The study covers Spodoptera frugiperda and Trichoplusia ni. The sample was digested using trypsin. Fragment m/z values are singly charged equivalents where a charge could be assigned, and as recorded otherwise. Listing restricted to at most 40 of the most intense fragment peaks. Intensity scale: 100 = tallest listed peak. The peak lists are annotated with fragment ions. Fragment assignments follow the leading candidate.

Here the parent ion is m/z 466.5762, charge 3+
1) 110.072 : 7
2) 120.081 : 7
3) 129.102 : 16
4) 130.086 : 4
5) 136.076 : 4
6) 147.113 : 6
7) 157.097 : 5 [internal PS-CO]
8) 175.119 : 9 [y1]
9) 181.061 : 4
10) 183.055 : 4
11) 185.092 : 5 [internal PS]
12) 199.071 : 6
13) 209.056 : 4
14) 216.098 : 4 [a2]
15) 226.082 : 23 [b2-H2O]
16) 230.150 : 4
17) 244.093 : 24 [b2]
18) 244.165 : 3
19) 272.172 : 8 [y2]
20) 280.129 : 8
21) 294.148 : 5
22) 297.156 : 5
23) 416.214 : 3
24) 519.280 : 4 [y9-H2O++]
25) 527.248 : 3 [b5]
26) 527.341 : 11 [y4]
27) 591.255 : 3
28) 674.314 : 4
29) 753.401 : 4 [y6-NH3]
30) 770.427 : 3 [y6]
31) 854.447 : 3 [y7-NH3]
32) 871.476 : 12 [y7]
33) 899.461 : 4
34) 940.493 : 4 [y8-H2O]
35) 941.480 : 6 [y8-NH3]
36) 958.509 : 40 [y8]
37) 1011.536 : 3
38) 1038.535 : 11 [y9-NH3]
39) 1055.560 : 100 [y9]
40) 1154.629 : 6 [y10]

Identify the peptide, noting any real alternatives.
ENVPSTNEVRPR
Assignment confidence: high, 99%

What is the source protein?
Serine/arginine repetitive matrix protein 1-like (LOC118275661, A0A9R0DDX8, Spodoptera frugiperda), residues 90 to 101; the same sequence is also encoded elsewhere (other genes: 1).

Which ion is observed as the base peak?
The m/z 1055.560 peak is y9, meaning the last 9 residues (PSTNEVRPR), charge 1+.

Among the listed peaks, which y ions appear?
y1, y2, y4, y6, y7, y8, y9 and y10.

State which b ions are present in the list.
b2 and b5.